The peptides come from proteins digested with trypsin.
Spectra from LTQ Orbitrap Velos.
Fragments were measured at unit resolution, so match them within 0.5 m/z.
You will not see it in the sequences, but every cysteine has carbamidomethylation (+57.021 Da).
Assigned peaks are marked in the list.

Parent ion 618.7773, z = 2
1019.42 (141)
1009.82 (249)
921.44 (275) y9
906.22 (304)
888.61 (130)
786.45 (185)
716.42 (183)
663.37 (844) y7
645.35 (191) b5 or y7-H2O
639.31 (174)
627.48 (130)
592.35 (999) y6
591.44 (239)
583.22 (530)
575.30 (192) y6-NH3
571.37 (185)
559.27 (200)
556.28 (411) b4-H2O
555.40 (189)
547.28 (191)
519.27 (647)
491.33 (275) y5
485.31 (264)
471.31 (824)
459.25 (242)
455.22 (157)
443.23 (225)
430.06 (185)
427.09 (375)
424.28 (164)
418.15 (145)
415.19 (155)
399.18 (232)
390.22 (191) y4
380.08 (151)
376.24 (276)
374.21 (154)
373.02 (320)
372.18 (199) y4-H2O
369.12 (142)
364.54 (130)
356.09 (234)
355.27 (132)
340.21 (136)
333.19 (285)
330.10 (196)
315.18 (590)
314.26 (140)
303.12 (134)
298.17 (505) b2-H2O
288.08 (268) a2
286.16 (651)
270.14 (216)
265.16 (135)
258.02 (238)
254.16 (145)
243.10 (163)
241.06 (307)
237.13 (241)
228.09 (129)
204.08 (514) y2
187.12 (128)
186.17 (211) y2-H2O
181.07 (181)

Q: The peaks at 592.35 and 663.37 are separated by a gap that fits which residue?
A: The separation is 71.02, consistent with alanine (A) at residue mass 71.04.

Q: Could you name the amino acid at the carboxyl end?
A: Lysine [K].

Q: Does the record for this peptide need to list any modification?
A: Modifications to report: none.

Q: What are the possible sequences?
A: EWEEATTDAGK
Reliability: very high

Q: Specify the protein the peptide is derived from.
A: Cytoskeleton-associated protein CAP5.5, putative (LdCL_310009600, A0A3S7X470), residues 390 to 400; number of other genes with the same peptide: 2.

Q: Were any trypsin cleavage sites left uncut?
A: No missed cleavages.

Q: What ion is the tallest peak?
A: Peak at m/z 592.35, assigned y6: the last 6 residues (TTDAGK), charge 1+.

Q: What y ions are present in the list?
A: y2, y4, y5, y6, y7 and y9.